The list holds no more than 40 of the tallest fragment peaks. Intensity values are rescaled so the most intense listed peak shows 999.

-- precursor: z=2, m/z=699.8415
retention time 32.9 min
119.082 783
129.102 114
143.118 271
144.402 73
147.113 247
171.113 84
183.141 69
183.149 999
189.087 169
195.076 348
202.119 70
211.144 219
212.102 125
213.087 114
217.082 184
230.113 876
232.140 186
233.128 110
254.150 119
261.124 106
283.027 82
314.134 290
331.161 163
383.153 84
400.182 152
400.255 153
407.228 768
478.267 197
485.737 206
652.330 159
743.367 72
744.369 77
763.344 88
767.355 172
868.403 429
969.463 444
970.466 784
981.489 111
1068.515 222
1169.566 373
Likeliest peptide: TQTSITDSSAPYK
Estimated probability: 0.99
Chemical formula: C59H95N15O24 | Precursor mass error: +0.7 ppm | Intensity explained: 50% | From protein: Signal recognition particle receptor subunit beta (srprb, A0A671VLV8) | Position in protein: 201-213 | Protein's organism: Sparus aurata | Neutral mass: 1397.668 Da
What each peak is: y1 (147.113), y3 (407.228), y4 (478.267), y6 (652.330), y7 (767.355), y8 (868.403), y9 (981.489), y10 (1068.515), y11 (1169.566), b2 (230.113), b3 (331.161), y1-H2O (129.102), b2-H2O (212.102), b2-NH3 (213.087), b3-NH3 (314.134), b4-H2O (400.182), a2 (202.119), int(TS) (189.087), int(TD) (217.082), int(PY-CO) (233.128), int(PY) (261.124)

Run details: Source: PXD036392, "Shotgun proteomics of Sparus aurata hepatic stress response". Organism: Sparus aurata. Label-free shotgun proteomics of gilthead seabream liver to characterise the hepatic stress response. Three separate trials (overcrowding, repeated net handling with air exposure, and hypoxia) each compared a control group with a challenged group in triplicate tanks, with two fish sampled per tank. Experimental condition: material: liver; trial: hypoxia; time: 48 h. Enzyme: trypsin. MS used: Q Exactive.